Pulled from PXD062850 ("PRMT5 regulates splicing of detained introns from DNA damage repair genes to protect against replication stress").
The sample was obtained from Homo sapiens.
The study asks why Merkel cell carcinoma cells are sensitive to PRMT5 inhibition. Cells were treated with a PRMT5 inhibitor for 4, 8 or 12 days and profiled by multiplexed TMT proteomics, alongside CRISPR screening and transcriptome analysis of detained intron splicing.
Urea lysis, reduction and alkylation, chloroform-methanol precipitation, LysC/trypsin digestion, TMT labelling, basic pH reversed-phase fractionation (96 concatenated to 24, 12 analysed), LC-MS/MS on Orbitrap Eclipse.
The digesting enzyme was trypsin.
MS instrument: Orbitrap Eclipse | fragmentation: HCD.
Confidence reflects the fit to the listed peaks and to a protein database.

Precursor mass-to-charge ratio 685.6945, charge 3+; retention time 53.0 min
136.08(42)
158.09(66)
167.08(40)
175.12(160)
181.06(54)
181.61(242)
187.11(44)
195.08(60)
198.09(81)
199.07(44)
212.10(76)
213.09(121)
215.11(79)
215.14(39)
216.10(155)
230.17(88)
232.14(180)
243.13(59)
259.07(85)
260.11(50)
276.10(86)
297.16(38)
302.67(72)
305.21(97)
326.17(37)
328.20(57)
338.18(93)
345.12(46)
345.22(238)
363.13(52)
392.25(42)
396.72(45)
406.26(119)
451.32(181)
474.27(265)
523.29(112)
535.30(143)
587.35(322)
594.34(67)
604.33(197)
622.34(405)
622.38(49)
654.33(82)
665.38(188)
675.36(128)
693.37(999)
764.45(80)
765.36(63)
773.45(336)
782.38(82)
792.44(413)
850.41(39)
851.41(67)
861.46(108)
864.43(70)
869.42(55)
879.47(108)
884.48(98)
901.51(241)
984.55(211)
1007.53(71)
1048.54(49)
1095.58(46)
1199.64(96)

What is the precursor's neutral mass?
Take the m/z, subtract 1.00728, multiply what remains by 3, and you get 2054.062 Da.

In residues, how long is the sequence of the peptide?
It has 16 residues.

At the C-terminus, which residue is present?
It is arginine (R).

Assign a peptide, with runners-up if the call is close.
* [+304.2071]-TESAVSQM[+15.9949]QSVIELGR: 99%

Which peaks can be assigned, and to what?
158.09	y1-NH3
175.12	y1
187.11	int. VS
198.09	int. SQ-H2O
215.11	y2-NH3
215.14	int. IE-CO
216.10	int. SQ
232.14	y2
243.13	int. IE
276.10	int. QM[+15.9949]
305.21	intact tag
328.20	y3-NH3
345.12	int. SQM[+15.9949]-H2O
345.22	y3
363.13	int. SQM[+15.9949]
406.26	b1
474.27	y4
535.30	b2
587.35	y5
594.34	a3
604.33	b3-H2O
622.34	b3
665.38	a4
675.36	b4-H2O
693.37	b4
764.45	a5
773.45	y7
792.44	b5
861.46	b6-H2O
879.47	b6
884.48	y8-NH3
901.51	y8
984.55	y9-CH4SO
1007.53	b7
1048.54	y9
1199.64	y11-CH4SO

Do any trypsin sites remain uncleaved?
No site was missed.

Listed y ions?
y1, y2, y3, y4, y5, y7, y8 and y9.